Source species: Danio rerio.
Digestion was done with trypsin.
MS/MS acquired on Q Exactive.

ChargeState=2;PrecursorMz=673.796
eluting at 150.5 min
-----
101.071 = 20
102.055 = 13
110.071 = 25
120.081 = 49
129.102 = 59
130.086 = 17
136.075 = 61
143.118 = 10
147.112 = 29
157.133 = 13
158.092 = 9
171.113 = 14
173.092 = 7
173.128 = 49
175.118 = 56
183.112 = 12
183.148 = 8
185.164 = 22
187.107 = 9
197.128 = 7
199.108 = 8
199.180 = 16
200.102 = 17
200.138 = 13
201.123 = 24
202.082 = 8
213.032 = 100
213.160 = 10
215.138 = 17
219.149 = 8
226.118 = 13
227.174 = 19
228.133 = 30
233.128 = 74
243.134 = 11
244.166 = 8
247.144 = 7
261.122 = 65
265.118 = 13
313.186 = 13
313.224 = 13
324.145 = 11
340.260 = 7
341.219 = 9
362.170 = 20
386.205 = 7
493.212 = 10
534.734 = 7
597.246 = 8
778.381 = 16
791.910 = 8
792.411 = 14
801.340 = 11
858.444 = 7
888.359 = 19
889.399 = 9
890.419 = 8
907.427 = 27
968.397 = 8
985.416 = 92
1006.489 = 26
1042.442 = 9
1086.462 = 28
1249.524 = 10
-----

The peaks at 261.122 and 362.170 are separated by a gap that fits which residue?
With a residue mass of 101.048, threonine (T) matches the gap of 101.048.

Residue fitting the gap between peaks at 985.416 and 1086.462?
The distance between the peaks is 101.046, which fits the residue mass of threonine (T), 101.048.

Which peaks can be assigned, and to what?
y1 = 175.118; y4 = 597.246; y6 = 801.340; y7 = 888.359; y8 = 985.416; y8²⁺ = 493.212; y9 = 1086.462; y10 = 1249.524; b2 = 261.122; b3 = 362.170; y1-NH3 = 158.092; y8-NH3 = 968.397; y9-H2O²⁺ = 534.734; a2 = 233.128; F immonium = 120.081; Y immonium = 136.075

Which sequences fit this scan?
PYTPSGFFC(+57.02)DR
Assignment confidence: 99%

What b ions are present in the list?
b2 and b3.

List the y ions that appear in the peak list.
y1, y4, y6, y7, y8, y9 and y10.

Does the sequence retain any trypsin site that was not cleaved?
It has none.